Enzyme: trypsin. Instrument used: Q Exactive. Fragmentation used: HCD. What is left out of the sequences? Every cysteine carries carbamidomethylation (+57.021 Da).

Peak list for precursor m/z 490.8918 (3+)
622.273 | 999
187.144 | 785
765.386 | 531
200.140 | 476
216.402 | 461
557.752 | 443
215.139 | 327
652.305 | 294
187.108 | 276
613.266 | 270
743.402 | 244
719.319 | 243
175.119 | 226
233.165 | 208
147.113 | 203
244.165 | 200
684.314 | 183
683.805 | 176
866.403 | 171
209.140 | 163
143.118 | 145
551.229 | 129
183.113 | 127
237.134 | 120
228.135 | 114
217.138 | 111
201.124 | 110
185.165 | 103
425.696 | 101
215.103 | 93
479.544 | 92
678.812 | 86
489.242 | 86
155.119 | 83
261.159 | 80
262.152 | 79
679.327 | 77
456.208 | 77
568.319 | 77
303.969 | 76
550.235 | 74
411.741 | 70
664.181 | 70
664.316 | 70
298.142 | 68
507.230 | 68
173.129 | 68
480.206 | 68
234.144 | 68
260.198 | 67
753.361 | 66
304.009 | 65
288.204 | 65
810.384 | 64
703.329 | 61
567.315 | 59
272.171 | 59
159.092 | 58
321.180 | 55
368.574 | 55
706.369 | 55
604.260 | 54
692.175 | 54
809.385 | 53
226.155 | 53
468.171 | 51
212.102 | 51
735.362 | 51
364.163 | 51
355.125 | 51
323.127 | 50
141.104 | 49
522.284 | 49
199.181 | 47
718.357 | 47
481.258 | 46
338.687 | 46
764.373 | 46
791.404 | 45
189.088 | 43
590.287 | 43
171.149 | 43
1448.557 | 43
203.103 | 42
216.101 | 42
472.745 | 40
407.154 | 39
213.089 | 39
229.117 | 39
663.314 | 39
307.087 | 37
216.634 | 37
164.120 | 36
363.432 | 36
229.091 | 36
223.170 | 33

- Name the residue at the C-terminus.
  That is arginine (R).

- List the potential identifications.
  1) NLETYCEETRR (firm)

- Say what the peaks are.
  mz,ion
175.119,y1
200.140,a2
228.135,b2
425.696,y6(2+)
507.230,y7(2+)
557.752,y8(2+)
604.260,b5-NH3
613.266,y9-H2O(2+)
622.273,y9(2+)
678.812,y10(2+)